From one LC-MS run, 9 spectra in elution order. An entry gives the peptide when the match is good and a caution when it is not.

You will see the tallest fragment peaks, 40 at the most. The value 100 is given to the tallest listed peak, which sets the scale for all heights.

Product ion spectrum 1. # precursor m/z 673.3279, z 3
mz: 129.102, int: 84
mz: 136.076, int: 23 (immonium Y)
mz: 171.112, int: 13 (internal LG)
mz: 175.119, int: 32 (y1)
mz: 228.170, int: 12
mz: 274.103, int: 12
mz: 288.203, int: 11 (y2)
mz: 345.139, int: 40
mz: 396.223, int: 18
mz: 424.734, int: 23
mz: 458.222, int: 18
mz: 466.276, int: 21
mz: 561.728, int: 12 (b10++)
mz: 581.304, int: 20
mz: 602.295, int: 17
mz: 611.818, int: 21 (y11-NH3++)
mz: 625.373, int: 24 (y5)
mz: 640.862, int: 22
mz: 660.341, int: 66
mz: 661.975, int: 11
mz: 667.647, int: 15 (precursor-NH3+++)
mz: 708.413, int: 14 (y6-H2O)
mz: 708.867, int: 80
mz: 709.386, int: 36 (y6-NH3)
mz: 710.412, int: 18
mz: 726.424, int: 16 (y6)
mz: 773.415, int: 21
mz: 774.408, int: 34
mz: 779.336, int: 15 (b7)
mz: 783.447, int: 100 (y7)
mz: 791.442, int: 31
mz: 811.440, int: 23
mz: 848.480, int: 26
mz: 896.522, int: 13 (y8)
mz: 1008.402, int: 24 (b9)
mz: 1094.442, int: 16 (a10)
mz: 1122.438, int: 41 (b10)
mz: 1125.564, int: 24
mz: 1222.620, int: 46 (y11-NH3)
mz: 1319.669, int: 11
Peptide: AGSRYEDS(+27.99)NNLGTSHLLR
Estimated probability: 35%
Other candidates: none found

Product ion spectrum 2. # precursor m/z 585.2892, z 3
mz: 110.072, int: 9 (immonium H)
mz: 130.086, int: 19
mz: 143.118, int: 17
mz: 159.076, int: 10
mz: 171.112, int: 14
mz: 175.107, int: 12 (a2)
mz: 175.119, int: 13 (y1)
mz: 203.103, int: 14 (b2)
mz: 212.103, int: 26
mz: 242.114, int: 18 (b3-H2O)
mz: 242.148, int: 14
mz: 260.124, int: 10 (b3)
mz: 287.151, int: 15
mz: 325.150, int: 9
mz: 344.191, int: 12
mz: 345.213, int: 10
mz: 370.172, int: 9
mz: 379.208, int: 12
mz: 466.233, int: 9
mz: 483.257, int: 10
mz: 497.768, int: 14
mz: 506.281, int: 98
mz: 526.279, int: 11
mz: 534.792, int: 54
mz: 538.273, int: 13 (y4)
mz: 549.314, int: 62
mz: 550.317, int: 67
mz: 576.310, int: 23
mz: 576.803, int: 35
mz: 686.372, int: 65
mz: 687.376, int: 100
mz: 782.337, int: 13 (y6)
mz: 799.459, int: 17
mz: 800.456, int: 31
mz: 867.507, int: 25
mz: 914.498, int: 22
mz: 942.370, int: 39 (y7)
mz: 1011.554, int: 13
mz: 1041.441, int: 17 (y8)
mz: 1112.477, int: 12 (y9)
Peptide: TTGLVGLAVC(+57.02)DT(+27.99)PHER
Estimated probability: 90%
Other candidates: none found
Modifications: carbamidomethylation on C10 and formylation on T12 | Monoisotopic mass: 1752.8465 Da | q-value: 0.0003 | Protein: NADH dehydrogenase [ubiquinone] 1 alpha subcomplex subunit 5 (Ndufa5, Q9CPP6) | Position in protein: 8-23 | Stretches of unproven order: L4-L7, D11-T12, P13-E15

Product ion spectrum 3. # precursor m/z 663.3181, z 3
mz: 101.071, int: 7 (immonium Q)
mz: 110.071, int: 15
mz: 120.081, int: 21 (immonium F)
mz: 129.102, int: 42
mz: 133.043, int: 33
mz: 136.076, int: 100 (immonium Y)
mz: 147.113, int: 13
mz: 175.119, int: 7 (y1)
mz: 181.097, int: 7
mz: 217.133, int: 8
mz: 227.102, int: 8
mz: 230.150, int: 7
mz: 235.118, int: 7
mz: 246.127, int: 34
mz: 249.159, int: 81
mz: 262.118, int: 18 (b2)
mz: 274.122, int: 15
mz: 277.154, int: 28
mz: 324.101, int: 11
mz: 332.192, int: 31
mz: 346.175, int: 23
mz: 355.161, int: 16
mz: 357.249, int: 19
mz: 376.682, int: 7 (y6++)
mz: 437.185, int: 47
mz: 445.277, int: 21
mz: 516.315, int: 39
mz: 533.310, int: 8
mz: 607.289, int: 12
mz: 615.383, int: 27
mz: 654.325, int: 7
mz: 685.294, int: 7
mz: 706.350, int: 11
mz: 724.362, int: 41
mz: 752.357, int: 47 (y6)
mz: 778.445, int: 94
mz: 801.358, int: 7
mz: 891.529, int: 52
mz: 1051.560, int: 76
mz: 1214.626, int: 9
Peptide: FNVSATPEQYVPYS(+27.99)TTR
Estimated probability: 10%
Other candidates: FNVSATPEQYVPYST(+27.99)TR, 5%; FNVSATPEQYVPYSTT(+27.99)R, 5%; FNVS(+27.99)ATPEQYVPYSTTR, 5%
The peaks do not settle the modification site.

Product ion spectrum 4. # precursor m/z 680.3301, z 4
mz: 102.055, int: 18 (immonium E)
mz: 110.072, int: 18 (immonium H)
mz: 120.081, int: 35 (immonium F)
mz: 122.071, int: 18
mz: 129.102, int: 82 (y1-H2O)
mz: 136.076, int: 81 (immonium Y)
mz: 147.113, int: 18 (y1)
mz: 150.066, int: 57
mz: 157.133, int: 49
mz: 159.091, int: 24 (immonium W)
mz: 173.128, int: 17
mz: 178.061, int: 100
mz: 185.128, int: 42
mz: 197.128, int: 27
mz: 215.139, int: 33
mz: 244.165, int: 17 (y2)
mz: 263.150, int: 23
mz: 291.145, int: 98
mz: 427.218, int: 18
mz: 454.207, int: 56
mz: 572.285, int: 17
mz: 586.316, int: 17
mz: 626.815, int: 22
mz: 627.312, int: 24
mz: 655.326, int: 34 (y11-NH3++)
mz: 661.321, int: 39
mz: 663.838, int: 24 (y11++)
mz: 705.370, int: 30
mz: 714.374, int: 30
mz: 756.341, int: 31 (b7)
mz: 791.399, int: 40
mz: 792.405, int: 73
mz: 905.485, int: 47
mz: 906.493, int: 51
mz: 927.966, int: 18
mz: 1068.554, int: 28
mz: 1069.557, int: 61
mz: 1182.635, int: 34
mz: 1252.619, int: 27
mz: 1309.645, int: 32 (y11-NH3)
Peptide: ARGDGPW(+15.99)YQFPTPEKEFIDHSPK
Estimated probability: 25%
Other candidates: ARGDGP(+15.99)WYQFPTPEKEFIDHSPK, 10%
The peaks do not settle the modification site.

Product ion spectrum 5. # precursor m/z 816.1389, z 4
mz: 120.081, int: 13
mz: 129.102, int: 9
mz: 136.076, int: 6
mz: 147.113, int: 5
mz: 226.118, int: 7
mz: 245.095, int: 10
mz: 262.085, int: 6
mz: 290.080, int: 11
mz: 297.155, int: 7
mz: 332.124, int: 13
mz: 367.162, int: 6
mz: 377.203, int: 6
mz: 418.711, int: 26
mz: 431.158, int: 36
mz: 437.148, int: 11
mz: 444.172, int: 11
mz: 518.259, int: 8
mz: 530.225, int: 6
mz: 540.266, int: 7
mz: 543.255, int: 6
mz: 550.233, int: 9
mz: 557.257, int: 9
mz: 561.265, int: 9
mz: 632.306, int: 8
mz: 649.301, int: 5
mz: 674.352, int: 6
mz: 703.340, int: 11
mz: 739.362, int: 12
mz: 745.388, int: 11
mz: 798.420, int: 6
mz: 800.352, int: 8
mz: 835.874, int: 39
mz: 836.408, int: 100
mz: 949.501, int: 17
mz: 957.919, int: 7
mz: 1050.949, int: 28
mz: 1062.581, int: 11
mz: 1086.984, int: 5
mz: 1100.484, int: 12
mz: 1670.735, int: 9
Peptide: no reliable match

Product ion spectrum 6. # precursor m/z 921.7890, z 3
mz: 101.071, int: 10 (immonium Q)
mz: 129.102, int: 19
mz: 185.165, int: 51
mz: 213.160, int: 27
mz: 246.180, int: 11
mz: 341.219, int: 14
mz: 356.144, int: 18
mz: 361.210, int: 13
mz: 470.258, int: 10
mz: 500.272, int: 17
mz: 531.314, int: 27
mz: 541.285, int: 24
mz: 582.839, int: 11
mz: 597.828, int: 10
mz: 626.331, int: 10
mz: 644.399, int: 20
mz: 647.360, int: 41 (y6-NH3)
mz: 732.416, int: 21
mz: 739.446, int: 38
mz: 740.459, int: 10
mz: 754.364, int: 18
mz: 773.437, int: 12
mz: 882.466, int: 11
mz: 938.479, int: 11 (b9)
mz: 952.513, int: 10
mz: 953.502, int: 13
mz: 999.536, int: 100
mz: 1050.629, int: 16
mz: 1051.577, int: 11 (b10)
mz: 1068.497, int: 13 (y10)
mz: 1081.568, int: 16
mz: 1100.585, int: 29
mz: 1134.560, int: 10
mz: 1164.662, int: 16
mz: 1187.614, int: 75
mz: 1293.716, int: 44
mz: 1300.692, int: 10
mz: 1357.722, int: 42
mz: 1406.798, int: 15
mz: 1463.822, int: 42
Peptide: VPPETIDSVIVGNVM(+15.99)QSS(+27.99)SDAAYLAR
Estimated probability: 10%
Other candidates: VPPETIDSVIVGNVM(+15.99)QSSS(+27.99)DAAYLAR, 10%; VPPETIDSVIVGNVM(+15.99)QS(+27.99)SSDAAYLAR, 10%
The peaks do not settle the modification site.

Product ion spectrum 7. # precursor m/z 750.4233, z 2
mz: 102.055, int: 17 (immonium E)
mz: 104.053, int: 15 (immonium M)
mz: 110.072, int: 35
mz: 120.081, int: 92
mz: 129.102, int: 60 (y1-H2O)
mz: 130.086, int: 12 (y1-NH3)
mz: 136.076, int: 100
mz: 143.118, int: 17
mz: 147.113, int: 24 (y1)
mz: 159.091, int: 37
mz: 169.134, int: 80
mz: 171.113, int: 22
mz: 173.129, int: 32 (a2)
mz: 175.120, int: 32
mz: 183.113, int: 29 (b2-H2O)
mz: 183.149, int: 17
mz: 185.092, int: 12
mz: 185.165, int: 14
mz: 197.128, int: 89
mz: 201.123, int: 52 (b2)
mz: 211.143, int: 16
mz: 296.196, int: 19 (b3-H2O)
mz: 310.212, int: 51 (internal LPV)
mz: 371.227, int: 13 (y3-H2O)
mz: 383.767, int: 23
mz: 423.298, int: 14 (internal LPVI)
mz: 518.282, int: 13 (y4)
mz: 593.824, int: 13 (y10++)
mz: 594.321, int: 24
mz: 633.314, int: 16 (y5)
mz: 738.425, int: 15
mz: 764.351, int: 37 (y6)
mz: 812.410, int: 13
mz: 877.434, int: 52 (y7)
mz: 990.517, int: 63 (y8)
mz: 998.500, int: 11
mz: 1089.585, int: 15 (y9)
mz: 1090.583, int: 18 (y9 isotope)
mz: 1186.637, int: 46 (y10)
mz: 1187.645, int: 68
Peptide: ISLPVILMDET(+27.99)LK
Estimated probability: 85%
Other candidates: none found
Modifications: formylation on T11 | Monoisotopic mass: 1498.8317 Da | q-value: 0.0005 | Protein: Sarcoplasmic/endoplasmic reticulum calcium ATPase 2 (Atp2a2, O55143) | Position in protein: 972-984 | Stretches of unproven order: I1-S2, E10-L12

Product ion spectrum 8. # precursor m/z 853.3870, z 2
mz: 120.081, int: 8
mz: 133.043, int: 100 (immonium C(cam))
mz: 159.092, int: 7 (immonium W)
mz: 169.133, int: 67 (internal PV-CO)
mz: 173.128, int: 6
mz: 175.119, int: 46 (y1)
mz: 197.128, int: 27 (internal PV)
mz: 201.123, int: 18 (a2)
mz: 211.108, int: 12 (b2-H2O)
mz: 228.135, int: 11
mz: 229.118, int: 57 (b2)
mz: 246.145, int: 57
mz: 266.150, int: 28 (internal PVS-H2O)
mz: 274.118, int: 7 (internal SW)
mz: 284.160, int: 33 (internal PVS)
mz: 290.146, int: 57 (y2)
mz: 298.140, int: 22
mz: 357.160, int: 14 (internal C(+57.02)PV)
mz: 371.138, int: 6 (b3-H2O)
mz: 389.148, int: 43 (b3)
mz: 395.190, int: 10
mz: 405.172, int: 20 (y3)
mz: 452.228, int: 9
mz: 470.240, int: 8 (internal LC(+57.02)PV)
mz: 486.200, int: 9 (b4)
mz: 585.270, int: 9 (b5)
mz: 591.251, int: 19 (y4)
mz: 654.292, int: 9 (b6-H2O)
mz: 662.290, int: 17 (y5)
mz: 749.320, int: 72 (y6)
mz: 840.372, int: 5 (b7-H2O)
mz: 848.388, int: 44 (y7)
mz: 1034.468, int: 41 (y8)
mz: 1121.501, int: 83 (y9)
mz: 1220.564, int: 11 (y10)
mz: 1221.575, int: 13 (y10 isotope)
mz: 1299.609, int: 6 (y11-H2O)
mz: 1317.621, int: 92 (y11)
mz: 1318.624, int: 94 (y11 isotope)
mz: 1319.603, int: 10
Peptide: (+27.99)-SLC(+57.02)PVSWVSAWDDR
Estimated probability: 70%
Other candidates: S(+27.99)LC(+57.02)PVSWVSAWDDR, 20%
The peaks do not settle the modification site.
Protein: Cytochrome c oxidase subunit 6B1 (Cox6b1, P56391) | Position in protein: 63-76

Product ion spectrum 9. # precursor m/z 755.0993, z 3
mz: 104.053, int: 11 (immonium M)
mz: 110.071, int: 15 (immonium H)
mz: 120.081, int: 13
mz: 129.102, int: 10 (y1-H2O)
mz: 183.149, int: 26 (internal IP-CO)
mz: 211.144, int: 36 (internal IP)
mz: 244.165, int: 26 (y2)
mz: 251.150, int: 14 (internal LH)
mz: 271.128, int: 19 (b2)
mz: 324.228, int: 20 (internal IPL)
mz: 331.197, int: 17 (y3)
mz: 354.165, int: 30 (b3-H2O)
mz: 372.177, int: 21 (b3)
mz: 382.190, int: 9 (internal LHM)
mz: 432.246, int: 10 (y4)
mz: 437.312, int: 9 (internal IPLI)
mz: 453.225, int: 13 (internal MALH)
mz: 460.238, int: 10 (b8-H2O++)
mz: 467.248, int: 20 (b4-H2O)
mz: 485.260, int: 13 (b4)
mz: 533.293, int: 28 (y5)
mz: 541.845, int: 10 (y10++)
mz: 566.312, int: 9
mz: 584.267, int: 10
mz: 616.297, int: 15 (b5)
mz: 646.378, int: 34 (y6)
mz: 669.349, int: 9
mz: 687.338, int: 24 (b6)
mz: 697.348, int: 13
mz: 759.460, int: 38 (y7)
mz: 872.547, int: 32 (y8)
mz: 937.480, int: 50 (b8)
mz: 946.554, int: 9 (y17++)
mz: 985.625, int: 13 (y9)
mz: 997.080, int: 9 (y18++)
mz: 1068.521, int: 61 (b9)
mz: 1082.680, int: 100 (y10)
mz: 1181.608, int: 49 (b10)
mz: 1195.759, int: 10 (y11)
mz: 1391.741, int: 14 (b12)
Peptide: (+27.99)-ELTLMALHMIPLILLTTSPK
Estimated probability: 90%
Other candidates: none found
Modifications: formylation on the N-terminus | Monoisotopic mass: 2262.2731 Da | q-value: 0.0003 | Stretches of unproven order: E1-L2, L7-H8, P19-K20

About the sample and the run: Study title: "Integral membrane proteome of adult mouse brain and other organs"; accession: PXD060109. In terms of species, the sample is from Mus musculus. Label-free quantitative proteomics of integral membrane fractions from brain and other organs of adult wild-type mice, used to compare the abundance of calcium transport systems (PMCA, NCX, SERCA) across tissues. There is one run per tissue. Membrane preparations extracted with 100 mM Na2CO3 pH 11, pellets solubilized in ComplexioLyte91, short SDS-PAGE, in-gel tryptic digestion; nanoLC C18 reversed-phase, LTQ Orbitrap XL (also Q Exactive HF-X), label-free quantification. Sample conditions: genotype: wild type; material: heart; extract: integral membrane fraction (carbonate-extracted); time: adult. Digestion enzyme: trypsin.